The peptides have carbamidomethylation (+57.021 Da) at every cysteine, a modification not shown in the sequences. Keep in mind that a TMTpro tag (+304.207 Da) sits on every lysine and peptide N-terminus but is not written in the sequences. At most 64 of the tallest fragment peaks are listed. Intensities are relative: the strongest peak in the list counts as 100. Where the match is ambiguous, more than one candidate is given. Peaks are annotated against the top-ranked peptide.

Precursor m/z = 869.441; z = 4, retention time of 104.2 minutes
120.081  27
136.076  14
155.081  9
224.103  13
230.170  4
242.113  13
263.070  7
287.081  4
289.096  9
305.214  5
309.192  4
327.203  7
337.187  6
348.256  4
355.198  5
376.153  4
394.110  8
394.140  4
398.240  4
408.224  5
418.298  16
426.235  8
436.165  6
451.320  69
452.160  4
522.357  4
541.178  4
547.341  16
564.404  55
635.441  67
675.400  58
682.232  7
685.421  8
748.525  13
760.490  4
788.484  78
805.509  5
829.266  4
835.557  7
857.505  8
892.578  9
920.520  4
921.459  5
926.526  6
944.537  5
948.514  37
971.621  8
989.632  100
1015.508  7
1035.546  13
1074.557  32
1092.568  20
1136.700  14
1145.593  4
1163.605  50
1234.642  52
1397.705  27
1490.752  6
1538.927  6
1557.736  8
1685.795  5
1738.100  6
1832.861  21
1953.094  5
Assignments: 451.32 = y1 +K | 564.40 = y2 +L | 635.44 = y3 +A | 748.53 = y4 +I | 835.56 = y5 +S | 892.58 = y6 +G | 989.63 = y7 +P | 1136.70 = y8 +F | 418.30 = b1 +I | 547.34 = b2 +E | 675.40 = b3 +Q | 788.48 = b4 +L | 948.51 = b5 +C | 1035.55 = b6 +S | 1092.57 = b7 +G | 1163.61 = b8 +A | 1234.64 = b9 +A | 1397.71 = b10 +Y | 1557.74 = b11 +C | 1685.80 = b12 +Q | 1832.86 = b13 +F | 971.62 = y7-H2O | 1074.56 = b7-H2O | 1145.59 = b8-H2O | 760.49 = a4 | 920.52 = a5 | 155.08 = int. PG | 224.10 = int. PGS-H2O | 242.11 = int. PGS | 263.07 = int. DM(ox) | 289.10 = int. CQ | 355.20 = int. PGSI | 376.15 = int. DM(ox)L | 394.11 = int. MDM(ox) | 394.14 = int. FMD | 426.24 = int. PGSIA | 436.17 = int. CQF | 452.16 = int. YCQ | 541.18 = int. FMDM(ox) | 120.08 = immonium F | 136.08 = immonium Y | 305.21 = intact tag
Rank 1: IEQLCSGAAYCQFMDM(ox)LFPGSIALK
Match probability: 55%
Lower-ranked matches: IEQLCSGAAYCQFM(ox)DMLFPGSIALK (45%)
Precursor neutral mass: 3473.735 Da

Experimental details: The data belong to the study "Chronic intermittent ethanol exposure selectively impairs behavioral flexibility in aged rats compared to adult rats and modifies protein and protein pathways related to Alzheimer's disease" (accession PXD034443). The sample analysed here came from Rattus norvegicus. Sample conditions: material: hippocampus; time: aged (70 weeks old at start); tmt mix: ethanol gavage and water gavage rats; fraction: 16. The proteins underwent trypsin digestion. Spectra from Q Exactive HF.